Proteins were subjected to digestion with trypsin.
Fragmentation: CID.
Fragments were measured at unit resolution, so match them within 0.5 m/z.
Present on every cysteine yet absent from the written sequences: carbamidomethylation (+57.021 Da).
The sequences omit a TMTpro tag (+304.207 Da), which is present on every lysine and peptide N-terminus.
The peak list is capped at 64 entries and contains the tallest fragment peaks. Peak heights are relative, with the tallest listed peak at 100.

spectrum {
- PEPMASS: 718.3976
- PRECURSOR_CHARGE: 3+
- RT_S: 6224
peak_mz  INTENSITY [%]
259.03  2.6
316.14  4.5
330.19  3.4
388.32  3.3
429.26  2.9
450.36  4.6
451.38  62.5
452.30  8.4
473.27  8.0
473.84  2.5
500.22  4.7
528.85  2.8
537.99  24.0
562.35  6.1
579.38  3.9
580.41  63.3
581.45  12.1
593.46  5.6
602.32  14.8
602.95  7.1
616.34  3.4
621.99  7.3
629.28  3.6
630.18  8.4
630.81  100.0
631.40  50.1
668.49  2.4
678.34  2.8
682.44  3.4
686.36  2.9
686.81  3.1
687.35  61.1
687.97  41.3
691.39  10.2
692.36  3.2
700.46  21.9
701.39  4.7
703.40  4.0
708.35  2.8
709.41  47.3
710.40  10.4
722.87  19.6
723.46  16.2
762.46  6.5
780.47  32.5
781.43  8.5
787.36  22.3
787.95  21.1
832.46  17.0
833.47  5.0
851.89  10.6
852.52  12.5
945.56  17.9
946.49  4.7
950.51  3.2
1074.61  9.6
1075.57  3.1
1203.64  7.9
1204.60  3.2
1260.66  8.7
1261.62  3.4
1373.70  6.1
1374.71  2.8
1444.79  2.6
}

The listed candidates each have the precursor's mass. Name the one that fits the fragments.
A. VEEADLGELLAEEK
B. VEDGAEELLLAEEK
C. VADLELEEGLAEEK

(C)

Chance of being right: 99%
Annotated peaks: 451.38 y1, 452.30 y1 13C, 473.27 b6 2+, 528.85 b7-H2O 2+, 537.99 b7 2+, 580.41 y2, 581.45 y2 13C, 593.46 b8-H2O 2+, 602.32 b8 2+, 621.99 b9-H2O 2+, 630.81 b9 2+, 678.34 b10-H2O 2+, 687.35 b10 2+, 691.39 y3-H2O, 703.40 b4, 709.41 y3, 710.40 y3 13C, 722.87 b11 2+, 762.46 y4-H2O, 780.47 y4, 781.43 y4 13C, 787.36 b12 2+, 832.46 b5, 833.47 b5 13C, 851.89 b13 2+, 945.56 b6, 946.49 b6 13C, 950.51 y6, 1074.61 b7, 1075.57 b7 13C, 1203.64 b8, 1204.60 b8 13C, 1260.66 b9, 1261.62 b9 13C, 1373.70 b10, 1374.71 b10 13C, 1444.79 b11